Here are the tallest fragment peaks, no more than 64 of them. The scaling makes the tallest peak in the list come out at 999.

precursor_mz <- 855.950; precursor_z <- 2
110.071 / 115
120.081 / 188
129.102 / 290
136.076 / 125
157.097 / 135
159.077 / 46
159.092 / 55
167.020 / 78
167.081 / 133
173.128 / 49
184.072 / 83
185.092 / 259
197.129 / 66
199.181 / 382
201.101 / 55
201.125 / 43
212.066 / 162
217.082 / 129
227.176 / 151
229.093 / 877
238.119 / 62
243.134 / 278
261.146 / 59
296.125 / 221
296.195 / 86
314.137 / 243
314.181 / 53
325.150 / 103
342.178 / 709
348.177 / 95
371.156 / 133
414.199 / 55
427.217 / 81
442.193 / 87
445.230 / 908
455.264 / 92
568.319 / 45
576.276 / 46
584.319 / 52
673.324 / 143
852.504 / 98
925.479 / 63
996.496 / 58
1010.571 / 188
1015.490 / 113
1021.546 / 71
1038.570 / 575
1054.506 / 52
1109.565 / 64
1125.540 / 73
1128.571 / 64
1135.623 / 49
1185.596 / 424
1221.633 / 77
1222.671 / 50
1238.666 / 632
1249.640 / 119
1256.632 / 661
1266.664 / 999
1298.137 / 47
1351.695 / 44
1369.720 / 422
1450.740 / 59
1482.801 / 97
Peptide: NNLLAGLRGEPMPSEL
Conf.: strong, 90%
Explained intensity: 83%
Bonds covered: 12 of 15
Organism: Homo sapiens
Measured neutral mass: 1709.885 Da
What each peak is:
110.071 / 115 none
120.081 / 188 none
129.102 / 290 none
136.076 / 125 none
157.097 / 135 internal-PS-CO
159.077 / 46 none
159.092 / 55 none
167.020 / 78 none
167.081 / 133 internal-PS-H2O
173.128 / 49 none
184.072 / 83 none
185.092 / 259 internal-PS
197.129 / 66 none
199.181 / 382 internal-LL-CO
201.101 / 55 a2
201.125 / 43 none
212.066 / 162 b2-NH3
217.082 / 129 internal-SE
227.176 / 151 internal-LL
229.093 / 877 b2
238.119 / 62 none
243.134 / 278 y2-H2O
261.146 / 59 y2
296.125 / 221 internal-PSE-H2O
296.195 / 86 none
314.137 / 243 internal-PSE
314.181 / 53 a3
325.150 / 103 b3-NH3
342.178 / 709 b3
348.177 / 95 y3
371.156 / 133 none
414.199 / 55 none
427.217 / 81 y4-H2O
442.193 / 87 none
445.230 / 908 y4
455.264 / 92 b4
568.319 / 45 b11^2
576.276 / 46 y5
584.319 / 52 none
673.324 / 143 y6
852.504 / 98 b8
925.479 / 63 none
996.496 / 58 none
1010.571 / 188 a10
1015.490 / 113 y9
1021.546 / 71 b10-NH3
1038.570 / 575 b10
1054.506 / 52 none
1109.565 / 64 none
1125.540 / 73 none
1128.571 / 64 y10
1135.623 / 49 b11
1185.596 / 424 y11
1221.633 / 77 none
1222.671 / 50 none
1238.666 / 632 a12
1249.640 / 119 b12-NH3
1256.632 / 661 y12
1266.664 / 999 b12
1298.137 / 47 none
1351.695 / 44 y13-H2O
1369.720 / 422 y13
1450.740 / 59 b14
1482.801 / 97 y14

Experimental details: Species listed for the study: Escherichia coli and Homo sapiens. Experimental condition: strain: A549; material: cells. The peptides were not produced by a protease digestion step. Measured on Orbitrap Exploris 480 (HCD).